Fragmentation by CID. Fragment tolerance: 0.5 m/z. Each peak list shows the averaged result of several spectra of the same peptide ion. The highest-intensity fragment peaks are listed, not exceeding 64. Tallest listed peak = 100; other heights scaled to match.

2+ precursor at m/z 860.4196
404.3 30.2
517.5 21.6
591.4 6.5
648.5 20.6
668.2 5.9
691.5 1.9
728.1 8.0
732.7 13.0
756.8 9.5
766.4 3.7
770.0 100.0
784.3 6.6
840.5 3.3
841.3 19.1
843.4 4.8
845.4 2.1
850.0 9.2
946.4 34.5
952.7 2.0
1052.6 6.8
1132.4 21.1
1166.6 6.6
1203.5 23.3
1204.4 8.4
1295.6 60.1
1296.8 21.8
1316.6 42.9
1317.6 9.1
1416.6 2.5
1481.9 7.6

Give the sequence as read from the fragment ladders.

Precursor m/z = 860.4196, charge = 2+, neutral mass = 1718.825 Da.

From a start of water plus a proton (19.018), the y ions read from the C-terminal end:
y 668.2: +649.2 = a stretch of undetermined residues
y 946.4: +278.2 = possibly D + Y, or F + M, or M + M(+15.99)
y 1132.4: +186.0 = W
y 1203.5: +71.1 = A
y 1316.6: +113.1 = L/I
Intact peptide (MH+) less the final y ion: 403.2 = V with the terminal +304.21

b ladder, starting at 1.007 for a proton, read from the N-terminus:
b1 404.3: +403.3 = V with the terminal +304.21
b2 517.5: +113.2 = L/I
b 1052.6: +535.1 = possibly C + K(+304.21)
b 1166.6: +114.0 = N
b 1295.6: +129.0 = E
b 1481.9: +186.3 = W
From: last b ion; to: whole peptide (MH+ - H2O); difference: 219.9 = possibly G + Y

Combined: [+304.2054]-VLAW(278.2 Da)NEW(219.9 Da). These steps give only the mass of each gap. Leu and Ile weigh the same, so both are written L.

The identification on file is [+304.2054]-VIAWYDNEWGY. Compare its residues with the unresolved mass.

Gap 278.2 -> YD (278.090)
Gap 219.9 -> GY (220.085)
Its calculated mass is 1718.825 Da, and the precursor gives 1718.825.

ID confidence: firm, 99%
Annotated peaks: b1 404.3 | b2 517.5 | y5 668.2 | y6-NH3 766.4 | y7 946.4 | b6 1052.6 | y8 1132.4 | b7 1166.6 | y9 1203.5 | y9 iso1 1204.4 | b8 1295.6 | b8 iso1 1296.8 | y10 1316.6 | y10 iso1 1317.6 | b9 1481.9